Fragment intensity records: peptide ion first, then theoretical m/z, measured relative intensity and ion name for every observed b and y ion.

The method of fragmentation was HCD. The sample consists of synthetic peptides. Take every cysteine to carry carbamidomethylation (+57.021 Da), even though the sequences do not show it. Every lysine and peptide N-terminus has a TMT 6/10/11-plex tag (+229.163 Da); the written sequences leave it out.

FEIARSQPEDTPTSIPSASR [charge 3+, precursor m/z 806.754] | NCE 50
m/z=175.119, I=51 = y1
m/z=262.151, I=10 = y2
m/z=333.188, I=7 = y3
m/z=377.239, I=32 = b1
m/z=420.220, I=7 = y4
m/z=423.755, I=7 = b5^2
m/z=458.248, I=2 = y9^2
m/z=467.271, I=3 = b6^2
m/z=506.281, I=100 = b2
m/z=517.273, I=39 = y5
m/z=531.301, I=9 = b7^2
m/z=579.827, I=1 = b8^2
m/z=619.365, I=44 = b3
m/z=630.357, I=11 = y6
m/z=644.348, I=6 = b9^2
m/z=690.402, I=25 = b4
m/z=701.862, I=32 = b10^2
m/z=717.389, I=9 = y7
m/z=752.386, I=3 = b11^2
m/z=818.437, I=5 = y8
m/z=846.503, I=2 = b5
m/z=915.489, I=12 = y9
m/z=933.536, I=5 = b6
m/z=1016.537, I=9 = y10
m/z=1061.594, I=2 = b7
m/z=1131.564, I=4 = y11
m/z=1287.689, I=1 = b9
m/z=1357.659, I=1 = y13
m/z=1402.716, I=5 = b10

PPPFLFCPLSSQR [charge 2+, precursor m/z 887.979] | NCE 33
m/z=175.119, I=42 = y1
m/z=303.178, I=7 = y2
m/z=327.223, I=36 = b1
m/z=390.210, I=9 = y3
m/z=424.276, I=9 = b2
m/z=477.242, I=10 = y4
m/z=590.326, I=1 = y5
m/z=668.397, I=19 = b4
m/z=676.345, I=3 = y11^2
m/z=687.378, I=22 = y6
m/z=724.871, I=26 = y12^2
m/z=781.481, I=30 = b5
m/z=847.409, I=17 = y7
m/z=928.549, I=27 = b6
m/z=994.477, I=22 = y8
m/z=1088.580, I=31 = b7
m/z=1107.562, I=10 = y9
m/z=1254.630, I=5 = y10
m/z=1298.717, I=9 = b9
m/z=1351.683, I=35 = y11
m/z=1385.749, I=6 = b10
m/z=1448.735, I=100 = y12
m/z=1472.781, I=2 = b11

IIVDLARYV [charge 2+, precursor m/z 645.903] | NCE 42
m/z=281.150, I=14 = y2
m/z=343.254, I=49 = b1
m/z=456.338, I=37 = b2
m/z=505.832, I=11 = b7^2
m/z=508.288, I=9 = y4
m/z=555.407, I=19 = b3
m/z=621.372, I=72 = y5
m/z=670.434, I=100 = b4
m/z=736.399, I=9 = y6
m/z=783.518, I=22 = b5
m/z=835.467, I=13 = y7
m/z=854.555, I=12 = b6
m/z=948.551, I=23 = y8

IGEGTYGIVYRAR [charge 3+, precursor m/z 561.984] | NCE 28
m/z=175.119, I=58 = y1
m/z=201.632, I=4 = y3^2
m/z=246.156, I=13 = y2
m/z=283.164, I=4 = y4^2
m/z=332.698, I=16 = y5^2
m/z=343.254, I=18 = b1
m/z=389.240, I=7 = y6^2
m/z=400.276, I=11 = b2
m/z=417.751, I=18 = y7^2
m/z=499.283, I=18 = y8^2
m/z=529.318, I=33 = b3
m/z=549.806, I=4 = y9^2
m/z=565.320, I=20 = y4
m/z=578.317, I=38 = y10^2
m/z=586.340, I=33 = b4
m/z=642.838, I=4 = y11^2
m/z=664.389, I=31 = y5
m/z=671.349, I=76 = y12^2
m/z=687.387, I=100 = b5
m/z=719.898, I=40 = b11^2
m/z=755.417, I=38 = b12^2
m/z=777.473, I=4 = y6
m/z=834.494, I=20 = y7
m/z=850.451, I=18 = b6
m/z=907.472, I=93 = b7
m/z=997.558, I=7 = y8
m/z=1020.556, I=44 = b8
m/z=1119.625, I=4 = b9
m/z=1155.627, I=7 = y10